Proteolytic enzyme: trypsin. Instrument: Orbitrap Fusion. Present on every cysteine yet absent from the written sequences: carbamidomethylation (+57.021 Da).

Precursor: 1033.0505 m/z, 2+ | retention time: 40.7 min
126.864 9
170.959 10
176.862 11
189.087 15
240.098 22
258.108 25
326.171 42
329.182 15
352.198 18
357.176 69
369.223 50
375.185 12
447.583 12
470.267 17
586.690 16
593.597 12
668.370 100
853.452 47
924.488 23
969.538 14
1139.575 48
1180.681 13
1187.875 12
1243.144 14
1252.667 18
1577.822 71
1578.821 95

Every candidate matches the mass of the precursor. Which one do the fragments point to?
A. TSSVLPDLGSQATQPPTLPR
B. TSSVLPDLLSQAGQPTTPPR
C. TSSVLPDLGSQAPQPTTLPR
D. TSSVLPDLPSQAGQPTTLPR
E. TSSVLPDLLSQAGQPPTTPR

Answer: B
The matched b and y ions number 4 for A, 10 for B, 4 for C, 4 for D and 8 for E.

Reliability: near certain
Matched peaks: 668.370 -> y6 | 1578.821 -> y15 13C | 1577.822 -> y15 | 357.176 -> b4-H2O | 369.223 -> y3 | 1139.575 -> y11 | 853.452 -> y8 | 326.171 -> int LPD | 258.108 -> b3-H2O | 924.488 -> y9 | 352.198 -> y3-NH3 | 1252.667 -> y12 | 470.267 -> y4 | 189.087 -> b2 | 329.182 -> int LSQ | 375.185 -> b4